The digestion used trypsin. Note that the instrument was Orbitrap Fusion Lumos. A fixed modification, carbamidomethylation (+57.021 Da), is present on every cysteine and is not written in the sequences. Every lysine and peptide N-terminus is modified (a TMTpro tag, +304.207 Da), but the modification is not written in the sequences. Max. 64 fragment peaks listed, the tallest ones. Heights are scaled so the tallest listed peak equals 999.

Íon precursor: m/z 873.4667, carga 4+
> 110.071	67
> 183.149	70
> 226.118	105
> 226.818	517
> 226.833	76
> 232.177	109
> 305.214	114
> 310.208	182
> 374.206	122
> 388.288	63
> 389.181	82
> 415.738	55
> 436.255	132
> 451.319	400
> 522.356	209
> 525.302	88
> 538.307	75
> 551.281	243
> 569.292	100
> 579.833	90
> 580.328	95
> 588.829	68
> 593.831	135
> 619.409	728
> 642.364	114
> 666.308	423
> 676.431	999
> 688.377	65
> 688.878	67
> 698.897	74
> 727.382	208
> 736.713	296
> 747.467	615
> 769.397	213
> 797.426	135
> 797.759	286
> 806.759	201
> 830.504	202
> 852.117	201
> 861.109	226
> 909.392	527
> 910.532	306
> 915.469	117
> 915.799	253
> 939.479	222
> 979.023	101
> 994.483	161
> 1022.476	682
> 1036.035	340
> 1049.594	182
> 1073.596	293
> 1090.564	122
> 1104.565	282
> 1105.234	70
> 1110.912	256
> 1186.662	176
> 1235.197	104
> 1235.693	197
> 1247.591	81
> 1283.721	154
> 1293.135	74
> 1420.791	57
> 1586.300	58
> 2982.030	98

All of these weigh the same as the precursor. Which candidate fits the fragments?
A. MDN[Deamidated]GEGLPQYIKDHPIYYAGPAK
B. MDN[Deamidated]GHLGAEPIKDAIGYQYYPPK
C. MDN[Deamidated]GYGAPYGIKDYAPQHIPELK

The peptide is MDN[Deamidated]GEGLPQYIKDHPIYYAGPAK (A). b and y ions with a match: 24 for A, 4 for B and 4 for C.

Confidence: 99%
Matched peaks: 110.07 = immonium H, 226.12 = internal PQ, 305.21 = cleaved tag, 310.21 = y3++, 374.21 = internal PIY, 389.18 = internal PQY, 436.26 = b1, 451.32 = y1, 522.36 = y2, 551.28 = b2, 619.41 = y3, 642.36 = y9++, 666.31 = b3, 676.43 = y4, 736.71 = b14+++, 747.47 = y5, 806.76 = b16+++, 861.11 = b17+++, 909.39 = b6, 910.53 = y6, 915.47 = b18+++, 915.80 = b18+++ isotope, 994.48 = a7, 1022.48 = b7, 1036.04 = b13++, 1049.59 = internal PQYIKD, 1073.60 = y7, 1104.57 = b14++, 1235.20 = y16++, 1235.69 = y16++ isotope, 1247.59 = b9, 1283.72 = y9, 1420.79 = y10